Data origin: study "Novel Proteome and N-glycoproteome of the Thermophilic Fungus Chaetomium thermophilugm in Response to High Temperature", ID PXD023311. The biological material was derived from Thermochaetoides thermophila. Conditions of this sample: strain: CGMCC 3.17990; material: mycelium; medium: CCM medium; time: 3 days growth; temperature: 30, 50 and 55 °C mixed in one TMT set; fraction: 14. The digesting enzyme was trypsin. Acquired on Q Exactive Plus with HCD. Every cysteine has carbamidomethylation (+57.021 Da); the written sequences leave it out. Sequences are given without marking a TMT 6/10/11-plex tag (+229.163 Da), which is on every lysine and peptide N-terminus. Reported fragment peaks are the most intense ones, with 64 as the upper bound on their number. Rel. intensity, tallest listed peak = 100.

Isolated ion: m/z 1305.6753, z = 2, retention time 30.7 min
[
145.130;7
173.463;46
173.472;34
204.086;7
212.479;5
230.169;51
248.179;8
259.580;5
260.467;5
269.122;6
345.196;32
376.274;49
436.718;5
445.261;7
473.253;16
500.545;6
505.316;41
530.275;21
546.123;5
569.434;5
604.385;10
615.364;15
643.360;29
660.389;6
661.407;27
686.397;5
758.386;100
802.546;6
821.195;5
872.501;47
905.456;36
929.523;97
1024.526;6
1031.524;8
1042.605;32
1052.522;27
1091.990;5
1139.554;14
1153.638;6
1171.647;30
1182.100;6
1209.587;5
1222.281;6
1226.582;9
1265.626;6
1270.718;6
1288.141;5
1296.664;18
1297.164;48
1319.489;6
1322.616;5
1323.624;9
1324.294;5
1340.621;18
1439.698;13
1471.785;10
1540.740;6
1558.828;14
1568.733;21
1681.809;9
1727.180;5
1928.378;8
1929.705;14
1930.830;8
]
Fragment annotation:
* 376.274 = y1
* 505.316 = y2
* 604.385 = y3
* 661.407 = y4
* 872.501 = y6
* 929.523 = y7
* 1042.605 = y8
* 1171.647 = y9
* 1270.718 = y10
* 1471.785 = y12
* 1558.828 = y13
* 345.196 = b1
* 473.253 = b2
* 530.275 = b3
* 643.360 = b4
* 758.386 = b5
* 905.456 = b6
* 1052.522 = b7
* 1139.554 = b8
* 1226.582 = b9
* 1340.621 = b10
* 1439.698 = b11
* 1568.733 = b12
* 1681.809 = b13
* 1153.638 = y9-18
* 1322.616 = b10-18
* 445.261 = a2
* 615.364 = a4
* 1024.526 = a7
* 1540.740 = a12
* 1296.664 = prec-18^2
* 1297.164 = prec-17^2
* 269.122 = int GPN
* 230.169 = cleaved tag
Sequence: DQGIDFFSSNVELGPNGVEK (high)
Elemental formula: C110[13C]8H182N26[15N]2O38
Mass error: -0.7 ppm
Protein: Malate dehydrogenase (CTHT_0032190, G0S4Z3)
Residues: 278-297
Organism: Chaetomium thermophilum
Measured neutral mass: 2609.336 Da